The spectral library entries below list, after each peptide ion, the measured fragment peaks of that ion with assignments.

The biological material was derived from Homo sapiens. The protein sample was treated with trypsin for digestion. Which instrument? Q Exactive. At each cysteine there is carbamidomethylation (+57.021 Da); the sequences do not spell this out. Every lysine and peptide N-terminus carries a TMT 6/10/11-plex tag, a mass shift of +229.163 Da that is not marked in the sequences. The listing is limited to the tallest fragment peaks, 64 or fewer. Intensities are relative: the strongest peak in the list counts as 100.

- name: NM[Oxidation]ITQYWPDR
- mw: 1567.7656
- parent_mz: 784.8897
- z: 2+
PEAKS
(110.071, 21)  (112.083, 5)  (120.075, 10)  (136.070, 14)
(158.086, 6)  (159.092, 27)(Imm-W)  (175.119, 48)(y1)  (176.152, 11)
(186.152, 4)  (188.160, 14)  (197.091, 4)  (213.086, 6)
(226.119, 5)  (230.114, 11)  (230.170, 100)(intact tag)  (246.165, 5)
(248.181, 38)  (273.213, 10)  (299.192, 5)  (312.190, 4)
(315.261, 4)  (316.219, 21)(a1)  (322.115, 5)  (327.168, 4)
(343.236, 5)  (344.213, 22)(b1)  (350.090, 6)  (370.172, 22)(y3-NH3)
(376.277, 16)  (387.199, 16)(y3)  (399.256, 7)  (427.251, 17)(b2-CH4SO)
(486.324, 15)  (512.340, 7)  (513.795, 4)  (529.319, 7)
(539.226, 5)  (540.335, 11)(b3-CH4SO)  (556.251, 7)(y4-NH3)  (573.278, 5)(y4)
(623.372, 6)  (641.382, 11)(b4-CH4SO)  (658.410, 6)  (662.350, 5)
(717.375, 5)  (724.862, 5)  (736.343, 4)(y5)  (741.452, 6)
(769.444, 31)(b5-CH4SO)  (833.438, 5)(b5)  (864.402, 14)(y6)  (891.413, 5)
(904.510, 8)  (919.408, 11)  (932.504, 12)(b6-CH4SO)  (965.448, 9)(y7)
(1033.475, 5)  (1078.536, 6)(y8)  (1161.569, 5)(y9-CH4SO)  (1275.622, 5)
(1346.660, 7)  (1347.655, 15)  (1372.878, 4)  (1504.779, 29)
Posterior probability: 99%

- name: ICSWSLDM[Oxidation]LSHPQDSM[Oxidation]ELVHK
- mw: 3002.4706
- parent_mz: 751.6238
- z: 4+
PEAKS
(102.051, 7)  (110.071, 66)(Imm-H)  (136.069, 5)  (155.118, 14)
(156.069, 5)  (159.092, 10)(Imm-W)  (173.120, 6)  (176.154, 8)
(188.160, 6)  (197.103, 7)(internal SH-CO)  (201.124, 5)(internal SL)  (214.118, 9)
(225.098, 6)(internal SH)  (230.170, 100)(intact tag)  (248.181, 7)  (278.113, 7)
(280.130, 6)  (298.140, 5)(internal SLD-H2O)  (315.259, 29)(a1)  (316.150, 5)(internal SLD)
(341.145, 11)(internal PQD)  (343.254, 37)(b1)  (376.276, 74)(y1)  (377.182, 5)
(503.285, 9)(b2)  (506.318, 9)  (513.335, 81)(y2)  (554.286, 8)
(562.321, 5)(a3)  (563.291, 16)  (590.317, 16)(b3)  (595.290, 7)
(597.356, 5)  (612.403, 20)(y3)  (620.360, 22)  (652.365, 5)
(691.432, 6)  (698.402, 6)  (719.429, 21)  (725.487, 7)(y4)
(726.398, 13)  (748.403, 7)(a4)  (771.490, 6)  (776.396, 18)(b4)
(790.396, 7)  (790.554, 6)  (797.435, 7)  (818.498, 12)
(844.432, 5)  (863.429, 20)(b5)  (891.603, 8)  (912.462, 23)
(943.504, 5)  (976.461, 9)  (990.670, 5)  (1032.594, 8)
(1063.635, 6)  (1084.547, 15)  (1091.538, 30)(b7)  (1139.629, 4)(y8-CH4SO)
(1174.575, 8)(b8-CH4SO)  (1220.761, 12)  (1364.736, 12)(y10-CH4SO)  (2095.219, 8)
Posterior probability: 99%